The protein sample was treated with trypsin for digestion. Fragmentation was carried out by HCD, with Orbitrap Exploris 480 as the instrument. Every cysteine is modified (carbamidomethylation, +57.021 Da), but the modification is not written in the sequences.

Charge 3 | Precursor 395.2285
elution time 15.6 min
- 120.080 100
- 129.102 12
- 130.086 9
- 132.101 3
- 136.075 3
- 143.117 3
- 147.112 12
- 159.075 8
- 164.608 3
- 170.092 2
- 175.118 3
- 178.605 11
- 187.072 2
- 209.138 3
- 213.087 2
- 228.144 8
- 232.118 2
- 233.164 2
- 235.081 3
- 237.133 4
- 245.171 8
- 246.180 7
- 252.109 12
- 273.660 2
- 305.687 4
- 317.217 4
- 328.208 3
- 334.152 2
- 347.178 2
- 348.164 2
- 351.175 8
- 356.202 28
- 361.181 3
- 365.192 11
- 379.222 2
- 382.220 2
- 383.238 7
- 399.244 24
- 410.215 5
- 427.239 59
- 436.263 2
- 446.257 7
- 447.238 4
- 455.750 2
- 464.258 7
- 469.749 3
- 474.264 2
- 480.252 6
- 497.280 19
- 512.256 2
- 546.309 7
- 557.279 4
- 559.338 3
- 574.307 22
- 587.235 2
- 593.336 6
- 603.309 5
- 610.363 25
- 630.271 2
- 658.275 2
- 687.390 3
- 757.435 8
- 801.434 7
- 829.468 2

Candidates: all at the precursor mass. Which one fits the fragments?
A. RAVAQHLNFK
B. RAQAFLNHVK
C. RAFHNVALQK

B, which is RAQAFLNHVK. b and y ions that find a matching peak: 2 for A, 16 for B and 2 for C.

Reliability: 0.99
Fragment annotation: 120.080: immonium F, 427.239: b4, 356.202: b3, 610.363: y5, 399.244: a4, 574.307: b5, 497.280: y4, 147.112: y1, 252.109: NH internal, 129.102: y1-H2O, 365.192: LNH internal, 178.605: b3²⁺, 130.086: y1-NH3, 351.175: NHV internal, 757.435: y6, 228.144: b2, 546.309: a5, 383.238: y3, 246.180: y2, 464.258: LNHV internal, 801.434: b7, 480.252: y4-NH3, 593.336: y5-NH3, 410.215: b4-NH3, 305.687: y5²⁺, 237.133: HV internal, 557.279: b5-NH3, 328.208: a3, 687.390: b6, 469.749: b8²⁺, 209.138: HV-CO internal, 379.222: y6²⁺, 512.256: FLNH internal, 170.092: b3-NH3²⁺